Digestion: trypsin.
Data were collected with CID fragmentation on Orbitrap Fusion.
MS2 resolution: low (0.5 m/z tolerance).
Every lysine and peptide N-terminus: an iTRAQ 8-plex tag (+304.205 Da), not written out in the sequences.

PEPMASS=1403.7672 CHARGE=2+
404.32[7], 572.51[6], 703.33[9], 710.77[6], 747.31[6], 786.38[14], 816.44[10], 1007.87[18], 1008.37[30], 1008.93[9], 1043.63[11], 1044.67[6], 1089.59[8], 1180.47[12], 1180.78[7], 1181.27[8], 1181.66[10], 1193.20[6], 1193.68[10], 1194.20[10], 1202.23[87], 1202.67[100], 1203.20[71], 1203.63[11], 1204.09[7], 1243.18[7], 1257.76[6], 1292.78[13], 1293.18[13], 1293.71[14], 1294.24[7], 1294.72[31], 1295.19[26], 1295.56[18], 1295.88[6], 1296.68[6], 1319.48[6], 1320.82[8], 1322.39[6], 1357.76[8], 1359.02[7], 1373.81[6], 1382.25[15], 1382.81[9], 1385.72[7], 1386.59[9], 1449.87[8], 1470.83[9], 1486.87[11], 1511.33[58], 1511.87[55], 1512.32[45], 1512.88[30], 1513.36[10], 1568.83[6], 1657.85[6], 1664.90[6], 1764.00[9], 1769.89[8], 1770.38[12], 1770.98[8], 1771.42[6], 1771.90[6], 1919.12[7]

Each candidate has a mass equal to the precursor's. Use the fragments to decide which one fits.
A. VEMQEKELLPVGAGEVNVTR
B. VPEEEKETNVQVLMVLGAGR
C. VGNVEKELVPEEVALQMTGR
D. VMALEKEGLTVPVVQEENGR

VPEEEKETNVQVLMVLGAGR, listed as B.

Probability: 0.99
Assignments: y19++ (1202.23), a6 (1292.78), y10 (1043.63), y14 (1486.87), y8 (816.44), b10 (1764.00), y7 (703.33), b6 (1320.82), b7 (1449.87), y13 (1357.76), b1 (404.32), y15 (1919.12), y6 (572.51), y19-H2O++ (1193.20), b9 (1664.90), y10 isotope (1044.67)